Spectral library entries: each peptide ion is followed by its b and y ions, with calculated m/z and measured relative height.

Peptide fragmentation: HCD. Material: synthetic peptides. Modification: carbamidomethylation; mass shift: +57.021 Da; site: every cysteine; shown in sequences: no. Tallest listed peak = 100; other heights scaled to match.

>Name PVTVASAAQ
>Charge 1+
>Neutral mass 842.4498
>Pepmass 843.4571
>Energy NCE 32
M/Z | Relative | Annotation
---: | ---: | ---:
197.128 | 39 | b2+
298.176 | 100 | b3+
397.245 | 40 | b4+
468.282 | 41 | b5+
555.314 | 21 | b6+
626.351 | 7 | b7+
697.388 | 12 | b8+

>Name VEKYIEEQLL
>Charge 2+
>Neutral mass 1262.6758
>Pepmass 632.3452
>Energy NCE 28
M/Z | Relative | Annotation
---: | ---: | ---:
132.102 | 24 | y1+
229.118 | 21 | b2+
245.186 | 44 | y2+
357.213 | 7 | b3+
373.245 | 5 | y3+
446.227 | 10 | b7++
510.256 | 41 | b8++
520.277 | 16 | b4+
566.798 | 8 | b9++
631.330 | 5 | y5+
633.361 | 26 | b5+
762.403 | 20 | b6+
891.446 | 24 | b7+
1019.504 | 100 | b8+
1035.572 | 16 | y8+
1132.589 | 15 | b9+
1164.615 | 5 | y9+

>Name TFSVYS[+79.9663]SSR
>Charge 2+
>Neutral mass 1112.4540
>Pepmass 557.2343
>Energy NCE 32
M/Z | Relative | Annotation
---: | ---: | ---:
175.119 | 52 | y1+
249.123 | 98 | b2+
336.155 | 33 | b3+
516.181 | 19 | y4+
679.245 | 56 | y5+
778.313 | 20 | y6+
865.345 | 100 | y7+

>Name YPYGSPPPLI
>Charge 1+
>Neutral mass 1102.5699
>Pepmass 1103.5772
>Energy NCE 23
M/Z | Relative | Annotation
---: | ---: | ---:
342.239 | 2 | y3+
439.292 | 7 | y4+
536.344 | 100 | y5+
568.240 | 4 | b5+
623.376 | 3 | y6+
665.293 | 4 | b6+
762.346 | 3 | b7+
843.461 | 2 | y8+
972.483 | 8 | b9+

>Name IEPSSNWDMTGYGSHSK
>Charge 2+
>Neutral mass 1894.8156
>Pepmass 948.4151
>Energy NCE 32
M/Z | Relative | Annotation
---: | ---: | ---:
147.113 | 4 | y1+
234.145 | 10 | y2+
243.134 | 14 | b2+
371.204 | 12 | y3+
458.236 | 5 | y4+
515.257 | 18 | y5+
634.772 | 3 | y11++
678.321 | 8 | y6+
735.342 | 32 | y7+
778.825 | 6 | y14++
827.352 | 100 | y15++
836.390 | 30 | y8+
891.873 | 3 | y16++
967.430 | 31 | y9+
1082.457 | 45 | y10+
1161.488 | 5 | b10+
1268.536 | 26 | y11+
1382.579 | 14 | y12+
1469.611 | 14 | y13+
1556.643 | 12 | y14+
1653.696 | 20 | y15+

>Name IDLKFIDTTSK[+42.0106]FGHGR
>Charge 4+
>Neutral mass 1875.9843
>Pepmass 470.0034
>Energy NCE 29
M/Z | Relative | Annotation
---: | ---: | ---:
185.103 | 4 | y3++
213.614 | 9 | y4++
229.118 | 34 | b2+
232.140 | 23 | y2+
287.148 | 11 | y5++
369.199 | 18 | y3+
372.201 | 17 | y6++
415.717 | 44 | y7++
426.221 | 76 | y4+
466.241 | 39 | y8++
512.604 | 31 | y13+++
516.765 | 36 | y9++
550.298 | 16 | y14+++
573.289 | 100 | y5+
574.278 | 80 | y10++
588.641 | 46 | y15+++
617.366 | 28 | b5+
630.820 | 30 | y11++
704.354 | 60 | y12++
743.395 | 30 | y6+
768.402 | 16 | y13++
830.427 | 45 | y7+
845.477 | 4 | b7+
931.474 | 13 | y8+
1032.522 | 9 | y9+
1147.549 | 19 | y10+

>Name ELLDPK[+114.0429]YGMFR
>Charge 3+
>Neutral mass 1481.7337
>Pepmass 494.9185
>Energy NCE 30
M/Z | Relative | Annotation
---: | ---: | ---:
175.119 | 6 | y1+
243.134 | 7 | b2+
322.187 | 5 | y2+
337.160 | 1 | y5++
356.218 | 1 | b3+
453.228 | 13 | y3+
458.229 | 4 | y6++
471.245 | 1 | b4+
506.755 | 100 | y7++
510.249 | 41 | y4+
564.269 | 5 | y8++
568.298 | 2 | b5+
673.313 | 47 | y5+
915.451 | 5 | y6+
1012.503 | 5 | y7+